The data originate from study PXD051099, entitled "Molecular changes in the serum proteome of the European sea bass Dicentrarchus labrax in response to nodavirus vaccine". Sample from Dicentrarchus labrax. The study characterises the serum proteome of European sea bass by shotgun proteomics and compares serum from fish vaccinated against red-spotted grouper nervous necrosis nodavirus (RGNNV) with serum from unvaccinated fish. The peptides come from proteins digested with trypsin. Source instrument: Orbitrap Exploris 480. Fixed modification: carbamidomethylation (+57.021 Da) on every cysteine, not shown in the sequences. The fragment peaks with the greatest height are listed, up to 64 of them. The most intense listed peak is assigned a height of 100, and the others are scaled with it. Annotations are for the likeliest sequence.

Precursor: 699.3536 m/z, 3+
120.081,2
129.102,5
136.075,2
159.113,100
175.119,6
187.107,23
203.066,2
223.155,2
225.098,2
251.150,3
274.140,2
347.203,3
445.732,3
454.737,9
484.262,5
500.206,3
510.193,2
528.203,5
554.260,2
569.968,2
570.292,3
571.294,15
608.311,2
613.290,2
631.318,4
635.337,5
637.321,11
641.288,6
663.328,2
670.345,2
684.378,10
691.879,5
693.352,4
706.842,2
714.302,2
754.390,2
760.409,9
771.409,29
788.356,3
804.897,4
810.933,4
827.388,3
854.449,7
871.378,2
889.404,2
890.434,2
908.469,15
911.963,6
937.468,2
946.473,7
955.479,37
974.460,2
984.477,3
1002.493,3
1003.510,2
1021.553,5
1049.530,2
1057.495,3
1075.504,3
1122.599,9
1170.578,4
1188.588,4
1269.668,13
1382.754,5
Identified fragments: 120.081: immonium F | 159.113: a2 | 175.119: y1 | 187.107: b2 | 203.066: SD internal | 223.155: HL-CO internal | 225.098: HS internal | 251.150: HL internal | 274.140: b3 | 347.203: y3 | 445.732: y8-H2O++ | 454.737: y8++ | 484.262: y4 | 571.294: y5 | 608.311: y16+++ | 635.337: y11++ | 637.321: y17+++ | 663.328: b12++ | 670.345: y18+++ | 684.378: y6 | 691.879: y12++ | 693.352: parent-H2O+++ | 706.842: b13++ | 714.302: b7 | 754.390: y7-NH3 | 760.409: y13++ | 771.409: y7 | 810.933: y14++ | 827.388: b8 | 854.449: y15++ | 908.469: y8 | 911.963: y16++ | 946.473: y17-H2O++ | 955.479: y17++ | 974.460: b9 | 1021.553: y9 | 1057.495: b10-H2O | 1075.504: b10 | 1122.599: y10 | 1170.578: b11-H2O | 1188.588: b11 | 1269.668: y11 | 1382.754: y12
Possible sequences:
#1 SVSDSTHLFTLHSISHATR (very high)
Modified residues: none
Molecular formula: C90H142N28O30
Theoretical neutral mass: 2095.0447 Da
Intensity explained: 87%
Cleavages seen: 17 of 18
Protein match: Cystatin kininogen-type domain-containing protein (kng1, A0A8P4KQN8)
Position in protein: 252-270
Organism: Dicentrarchus labrax
Measured neutral mass: 2095.039 Da
Specificity: one end was not made by the enzyme
Residues whose order the peaks leave open: A17-T18